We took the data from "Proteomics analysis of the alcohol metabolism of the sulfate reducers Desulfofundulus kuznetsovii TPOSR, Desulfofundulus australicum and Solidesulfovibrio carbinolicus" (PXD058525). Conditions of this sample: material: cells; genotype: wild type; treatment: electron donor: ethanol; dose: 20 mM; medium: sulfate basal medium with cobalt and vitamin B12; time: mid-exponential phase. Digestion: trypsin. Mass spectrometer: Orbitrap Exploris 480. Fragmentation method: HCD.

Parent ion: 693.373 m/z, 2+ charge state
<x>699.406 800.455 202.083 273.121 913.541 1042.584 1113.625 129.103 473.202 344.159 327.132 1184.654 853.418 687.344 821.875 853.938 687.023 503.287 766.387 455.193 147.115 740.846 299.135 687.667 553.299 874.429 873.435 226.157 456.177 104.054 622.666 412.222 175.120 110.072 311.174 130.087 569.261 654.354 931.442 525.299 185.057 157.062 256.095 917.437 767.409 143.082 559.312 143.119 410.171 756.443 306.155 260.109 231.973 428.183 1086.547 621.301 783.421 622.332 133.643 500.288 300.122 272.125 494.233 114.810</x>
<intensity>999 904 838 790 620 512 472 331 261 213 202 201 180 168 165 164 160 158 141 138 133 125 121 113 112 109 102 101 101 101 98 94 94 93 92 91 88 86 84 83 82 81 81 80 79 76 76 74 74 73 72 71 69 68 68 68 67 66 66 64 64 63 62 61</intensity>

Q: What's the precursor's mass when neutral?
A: 1384.731 Da, i.e. (m/z − 1.00728) × 2.

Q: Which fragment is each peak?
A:
y1-H2O	129.103
y1-NH3	130.087
int AA	143.082
y1	147.115
b2-NH3	185.057
b2	202.083
b3-NH3	256.095
int AAE	272.125
b3	273.121
int PVN	311.174
b4-NH3	327.132
b4	344.159
int TPVN	412.222
b5-H2O	455.193
b5-NH3	456.177
b5	473.202
y4	503.287
int PVNLE	553.299
b6-NH3	569.261
b7	687.344
y6	699.406
b8-H2O	766.387
y7-NH3	783.421
y7	800.455
y8	913.541
y9	1042.584
y10	1113.625
y11	1184.654

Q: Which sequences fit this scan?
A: SNAAEITPVNLEK (0.99)

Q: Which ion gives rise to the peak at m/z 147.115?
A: The signal at m/z 147.115 is annotated y1: the last residue (K), charge 1+.

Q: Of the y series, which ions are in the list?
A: y1, y4, y6, y7, y8, y9, y10 and y11.